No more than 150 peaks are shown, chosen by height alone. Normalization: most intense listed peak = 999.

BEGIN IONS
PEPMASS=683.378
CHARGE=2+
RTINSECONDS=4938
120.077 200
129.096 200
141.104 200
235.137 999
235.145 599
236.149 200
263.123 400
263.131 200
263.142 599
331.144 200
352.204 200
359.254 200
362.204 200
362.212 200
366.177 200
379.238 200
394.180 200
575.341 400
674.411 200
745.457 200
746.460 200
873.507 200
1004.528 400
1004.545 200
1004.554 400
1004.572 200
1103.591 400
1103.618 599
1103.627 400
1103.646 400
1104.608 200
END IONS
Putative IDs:
  YVVMQAVSELVK: near certain
Monoisotopic mass: 1364.7374 Da; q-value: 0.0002
What each peak is:
y(5)	575.341
y(6)	674.411
y(7)	745.457
y(8)	873.507
y(9)	1004.545
y(10)	1103.618
b(2)	263.142
b(3)	362.204
a(2)	235.145
MQA internal	331.144
a(2) isotope	236.149

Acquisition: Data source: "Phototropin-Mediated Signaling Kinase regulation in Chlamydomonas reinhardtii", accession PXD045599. Taxon: Chlamydomonas reinhardtii. enzyme=trypsin. Instrument | TripleTOF 5600.